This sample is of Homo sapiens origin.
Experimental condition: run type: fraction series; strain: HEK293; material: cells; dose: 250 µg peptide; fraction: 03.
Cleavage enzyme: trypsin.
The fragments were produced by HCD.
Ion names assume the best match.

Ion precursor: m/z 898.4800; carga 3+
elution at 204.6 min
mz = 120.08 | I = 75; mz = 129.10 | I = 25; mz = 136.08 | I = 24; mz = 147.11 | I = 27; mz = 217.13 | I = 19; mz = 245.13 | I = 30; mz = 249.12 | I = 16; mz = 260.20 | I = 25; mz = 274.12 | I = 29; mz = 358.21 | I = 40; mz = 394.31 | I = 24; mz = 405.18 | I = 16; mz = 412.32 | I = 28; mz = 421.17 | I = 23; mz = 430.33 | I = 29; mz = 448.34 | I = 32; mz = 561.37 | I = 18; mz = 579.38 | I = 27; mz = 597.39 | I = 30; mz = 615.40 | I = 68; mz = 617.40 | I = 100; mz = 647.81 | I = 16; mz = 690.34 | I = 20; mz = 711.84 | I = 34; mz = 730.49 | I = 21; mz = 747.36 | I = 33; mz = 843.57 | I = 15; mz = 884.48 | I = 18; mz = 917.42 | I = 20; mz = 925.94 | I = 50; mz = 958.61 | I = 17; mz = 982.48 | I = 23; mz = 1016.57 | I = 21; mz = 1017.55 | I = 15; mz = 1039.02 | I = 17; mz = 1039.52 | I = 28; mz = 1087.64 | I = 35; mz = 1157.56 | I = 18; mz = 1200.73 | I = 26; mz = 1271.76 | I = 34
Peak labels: y1 147.11; y2 260.20; y5 617.40; y6 730.49; y7 843.57; y8 958.61; y9 1087.64; y10 1200.73; y11 1271.76; y18(2+) 1016.57; b3 421.17; b10 1157.56; b11(2+) 647.81; b12(2+) 711.84; b13(2+) 747.36; b16(2+) 925.94; b17(2+) 982.48; b18(2+) 1039.02; y1-H2O 129.10; b2-H2O 274.12; b16-NH3(2+) 917.42; internal-PF-CO 217.13; internal-PF 245.13; internal-LPF 358.21; internal-FEQ 405.18; imm F 120.08; b18(2+) isotope 1039.52
Best match: [+43.0058]-TFEQLHSTIGHQALEDILPFLLK (prob. 99%)
Modified residues: carbamylation on the N-terminus | Precursor mass error: -1.6 ppm | Protein: Stalled ribosome sensor GCN1 (GCN1, Q92616) | Location: 2028-2050 | Protein's organism: Homo sapiens | Precursor neutral mass: 2692.418 Da | Residues the ladder does not order: T1-E3, Q4-L5, H6-G10, P19-L21